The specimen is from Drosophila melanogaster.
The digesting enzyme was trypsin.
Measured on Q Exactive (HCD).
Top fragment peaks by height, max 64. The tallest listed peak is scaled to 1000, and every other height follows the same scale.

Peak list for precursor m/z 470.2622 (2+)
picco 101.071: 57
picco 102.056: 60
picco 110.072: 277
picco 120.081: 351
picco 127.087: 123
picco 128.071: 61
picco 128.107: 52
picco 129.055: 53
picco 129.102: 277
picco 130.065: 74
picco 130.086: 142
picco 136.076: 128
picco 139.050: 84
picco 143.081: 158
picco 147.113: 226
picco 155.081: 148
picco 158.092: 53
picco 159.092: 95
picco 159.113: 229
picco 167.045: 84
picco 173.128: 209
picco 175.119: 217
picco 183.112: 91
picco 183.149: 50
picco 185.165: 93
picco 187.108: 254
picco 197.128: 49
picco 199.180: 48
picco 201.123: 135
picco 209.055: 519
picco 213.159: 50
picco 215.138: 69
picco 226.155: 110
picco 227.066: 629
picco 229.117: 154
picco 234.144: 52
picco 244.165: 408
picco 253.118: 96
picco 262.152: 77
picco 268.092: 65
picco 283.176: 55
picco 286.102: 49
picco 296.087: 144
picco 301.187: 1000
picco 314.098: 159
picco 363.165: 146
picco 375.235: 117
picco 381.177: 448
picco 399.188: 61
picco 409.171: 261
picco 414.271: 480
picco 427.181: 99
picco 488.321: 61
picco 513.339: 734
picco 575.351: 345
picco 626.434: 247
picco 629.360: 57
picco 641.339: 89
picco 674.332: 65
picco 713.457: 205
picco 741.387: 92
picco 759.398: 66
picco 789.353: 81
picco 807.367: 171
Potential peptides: {"EN(-nh3)SIVIGPK": "fair, 75%", "something unlisted": "speculative, 25%"}
Peaks accounted for: y3 = 301.19, y5 = 513.34, b2 = 227.07, b2-H2O = 209.06, y4 = 414.27, y2 = 244.17, y1-H2O = 129.10, b4-H2O = 409.17, y1 = 147.11, SI-CO internal = 173.13, y7 = 713.46, b3 = 314.10, GP internal = 155.08, b3-H2O = 296.09, y1-NH3 = 130.09, SI internal = 201.12, GP-CO internal = 127.09, y2-H2O = 226.16, b4 = 427.18, IV-CO internal = 185.17, SI-H2O internal = 183.11, a4 = 399.19, a1 = 102.06, y3-H2O = 283.18, IV internal = 213.16, a3 = 286.10